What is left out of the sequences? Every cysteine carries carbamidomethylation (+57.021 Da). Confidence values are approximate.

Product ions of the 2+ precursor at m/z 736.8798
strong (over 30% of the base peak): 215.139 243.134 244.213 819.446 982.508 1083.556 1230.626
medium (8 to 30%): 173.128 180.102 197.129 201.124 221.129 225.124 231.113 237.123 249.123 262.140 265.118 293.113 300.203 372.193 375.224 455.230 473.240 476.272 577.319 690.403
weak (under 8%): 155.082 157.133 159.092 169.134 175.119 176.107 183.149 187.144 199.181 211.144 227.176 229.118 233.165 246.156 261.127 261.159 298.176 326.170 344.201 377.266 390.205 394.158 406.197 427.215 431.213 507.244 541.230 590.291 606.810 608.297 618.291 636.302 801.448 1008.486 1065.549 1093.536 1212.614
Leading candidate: ELFTYEITTLDK 99%
PTMs: none
Molecular formula: C68H105N13O23
Calculated monoisotopic mass: 1471.7446 Da
Precursor mass error: +0.3 ppm
Intensity explained: 71%
Bonds covered: 9 of 11
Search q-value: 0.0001
Organism: Entamoeba histolytica
Matched peaks: 201.124 -> internal LD-CO; 215.139 -> a2; 221.129 -> internal FT-CO; 225.124 -> b2-H2O; 229.118 -> internal LD; 231.113 -> internal FT-H2O; 233.165 -> internal LF-CO; 237.123 -> internal TY-CO; 243.134 -> b2; 249.123 -> internal FT; 261.159 -> internal LF; 262.140 -> y2; 265.118 -> internal TY; 293.113 -> internal YE; 372.193 -> b3-H2O; 375.224 -> y3; 390.205 -> b3; 394.158 -> internal TYE; 406.197 -> internal YEI; 431.213 -> internal TTLD; 473.240 -> b4-H2O; 476.272 -> y4; 507.244 -> internal TYEI; 541.230 -> internal FTYE; 577.319 -> y5; 606.810 -> y10-H2O 2+; 636.302 -> b5-H2O; 690.403 -> y6; 819.446 -> y7; 982.508 -> y8; 1065.549 -> y9-H2O; 1083.556 -> y9; 1212.614 -> y10-H2O; 1230.626 -> y10

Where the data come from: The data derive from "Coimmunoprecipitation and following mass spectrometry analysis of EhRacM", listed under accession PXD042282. Species sampled: Entamoeba histolytica HM-1:IMSS. Sample conditions: strain: HM-1:IMSS; material: trophozoites; genotype: empty vector (pEhEx-HA mock); treatment: DSP crosslinking; medium: BIS medium; extract: anti-HA co-immunoprecipitation eluate. Protease for the digest: trypsin. Mass spectrometer: Orbitrap Fusion Lumos.